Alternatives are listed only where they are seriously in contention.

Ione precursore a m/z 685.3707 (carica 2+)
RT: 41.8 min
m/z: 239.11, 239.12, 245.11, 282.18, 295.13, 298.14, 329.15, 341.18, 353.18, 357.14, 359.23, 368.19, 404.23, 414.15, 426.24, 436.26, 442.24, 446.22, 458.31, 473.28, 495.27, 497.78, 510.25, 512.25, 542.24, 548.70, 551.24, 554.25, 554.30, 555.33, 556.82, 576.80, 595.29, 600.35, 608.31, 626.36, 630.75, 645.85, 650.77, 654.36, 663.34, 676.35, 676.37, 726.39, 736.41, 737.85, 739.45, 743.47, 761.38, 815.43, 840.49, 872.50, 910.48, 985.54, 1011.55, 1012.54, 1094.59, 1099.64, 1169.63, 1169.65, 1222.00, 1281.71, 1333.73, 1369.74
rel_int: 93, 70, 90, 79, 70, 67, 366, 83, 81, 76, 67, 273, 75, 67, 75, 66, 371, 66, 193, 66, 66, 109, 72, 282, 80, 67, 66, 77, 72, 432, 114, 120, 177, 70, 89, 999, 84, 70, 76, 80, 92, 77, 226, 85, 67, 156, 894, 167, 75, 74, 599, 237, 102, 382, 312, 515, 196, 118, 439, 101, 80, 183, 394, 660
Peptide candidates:
1. SLGTGNTLALLN[Ammonia-loss]GR: 0.70
2. none of these: 0.30
Observed mass: 1368.727 Da
Fragment ions: 329.15 = y3 +N[Ammonia-loss]GR, 442.24 = y4 +L, 555.33 = y5 +L, 626.36 = y6 +A, 739.45 = y7 +L, 840.49 = y8 +T, 1011.55 = y10 +GN, 556.82 = y11^2+ +T, 1169.63 = y12 +G, 815.43 = b9, 1094.59 = y11-18, 576.80 = y12-17^2+, 341.18 = b4-18, 512.25 = b6-18, 726.39 = b8-18, 676.37 = precursor-18^2+, 1369.74 = precursor

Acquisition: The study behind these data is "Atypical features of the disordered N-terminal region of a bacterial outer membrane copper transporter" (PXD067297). Sample origin: Caulobacter vibrioides NA1000. Experimental condition: strain: NA1000; medium: PYE. enzyme=trypsin. Instrument used: timsTOF Pro.